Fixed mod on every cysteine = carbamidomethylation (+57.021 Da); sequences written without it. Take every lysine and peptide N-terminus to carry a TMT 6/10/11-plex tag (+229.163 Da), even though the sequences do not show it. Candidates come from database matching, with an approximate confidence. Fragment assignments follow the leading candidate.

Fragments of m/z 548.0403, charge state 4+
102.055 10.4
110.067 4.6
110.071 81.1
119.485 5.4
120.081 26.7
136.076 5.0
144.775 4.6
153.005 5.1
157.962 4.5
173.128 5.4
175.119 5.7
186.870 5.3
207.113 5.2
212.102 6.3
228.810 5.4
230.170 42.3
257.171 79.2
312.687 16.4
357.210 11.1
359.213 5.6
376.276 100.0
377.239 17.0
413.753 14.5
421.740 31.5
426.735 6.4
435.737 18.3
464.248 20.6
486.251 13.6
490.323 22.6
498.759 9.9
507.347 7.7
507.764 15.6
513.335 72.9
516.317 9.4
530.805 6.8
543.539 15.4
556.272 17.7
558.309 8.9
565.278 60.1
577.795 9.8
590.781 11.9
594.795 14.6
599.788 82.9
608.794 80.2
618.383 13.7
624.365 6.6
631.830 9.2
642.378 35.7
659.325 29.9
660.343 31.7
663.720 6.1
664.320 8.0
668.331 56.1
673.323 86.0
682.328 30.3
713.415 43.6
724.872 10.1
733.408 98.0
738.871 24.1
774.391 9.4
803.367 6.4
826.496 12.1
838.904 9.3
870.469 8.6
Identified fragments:
ion	m/z
y1	376.276
b4	733.408
b10-H2O++	673.323
b9-H2O++	599.788
immonium H	110.071
b9++	608.794
y2++	257.171
y2	513.335
b8++	565.278
y4	713.415
cleaved tag	230.170
y3	642.378
y10++	660.343
b10++	682.328
immonium F	120.081
b11++	738.871
b2	490.323
b6++	464.248
b5++	435.737
b8-H2O++	556.272
b1	377.239
y3-H2O++	312.687
b7++	507.764
parent-H2O++++	543.539
y5++	413.753
b3	618.383
y11+++	486.251
y5	826.496
y4++	357.210
immonium E	102.055
b7-H2O++	498.759
b12++	774.391
b13++	838.904
y9++	631.830
b5	870.469
y7++	530.805
y3-H2O	624.365
b5-H2O++	426.735
Matches:
1. FLQDHGSDSFLAEHK, probability 0.99
Modified residues: only the fixed ones
Chemical formula: C93[13C]8H151N23[15N]2O29
Calculated mass: 2188.1319 Da
Error: +0.1 ppm
Backbone bonds with an ion: 14 of 14
Protein's organism: Felis catus
Order taken from the database: none

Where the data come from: Sample organism: Felis catus. Proteins were cut into peptides with trypsin. The instrument used was Orbitrap Fusion Lumos.